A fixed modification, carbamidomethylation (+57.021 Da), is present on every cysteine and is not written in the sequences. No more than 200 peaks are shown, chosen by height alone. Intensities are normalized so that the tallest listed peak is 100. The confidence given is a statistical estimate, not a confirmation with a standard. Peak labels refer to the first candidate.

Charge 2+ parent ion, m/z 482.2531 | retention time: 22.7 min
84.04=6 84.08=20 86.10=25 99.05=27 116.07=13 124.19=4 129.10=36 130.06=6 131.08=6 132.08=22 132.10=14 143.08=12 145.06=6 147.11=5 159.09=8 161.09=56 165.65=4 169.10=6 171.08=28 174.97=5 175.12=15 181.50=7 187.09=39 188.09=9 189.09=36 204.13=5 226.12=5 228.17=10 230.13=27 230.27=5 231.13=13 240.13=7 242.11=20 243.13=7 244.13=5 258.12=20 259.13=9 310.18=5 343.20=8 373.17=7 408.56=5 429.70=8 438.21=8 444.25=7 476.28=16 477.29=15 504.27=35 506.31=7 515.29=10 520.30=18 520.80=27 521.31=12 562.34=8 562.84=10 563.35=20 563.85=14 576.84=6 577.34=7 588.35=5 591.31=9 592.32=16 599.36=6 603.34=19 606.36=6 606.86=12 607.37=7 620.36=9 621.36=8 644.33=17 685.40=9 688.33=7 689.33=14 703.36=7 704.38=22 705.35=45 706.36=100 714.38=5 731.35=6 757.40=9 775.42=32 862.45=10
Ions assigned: [(132.10, "y1"), (504.27, "y4"), (603.34, "y5"), (704.38, "y6"), (775.42, "y7"), (862.45, "y8"), (189.09, "b2"), (703.36, "b7"), (243.13, "y2-H2O"), (757.40, "y7-H2O"), (171.08, "b2-H2O"), (242.11, "b3-H2O"), (161.09, "a2"), (373.17, "internal KDE"), (444.25, "internal TVKD"), (84.04, "E-H2O immonium"), (84.08, "K-NH3 immonium"), (86.10, "L/I immonium")]
Match: TSATVKDEL
Estimated probability: 0.99
PTMs: none
Chemical formula: C40H70N10O17
Calculated mass: 962.4920 Da
Precursor error: -0.4 ppm
Intensity explained: 30%
Backbone bonds with an ion: 7 of 8
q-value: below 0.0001
Species: Toxoplasma gondii
Observed mass: 962.492 Da
Order not fixed by the main ion series: K6-D7

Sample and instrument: The sample derives from Toxoplasma gondii ME49. The sample: strain: ME49; extract: in-gel tryptic digest. Protease: trypsin. Instrument: Orbitrap Eclipse.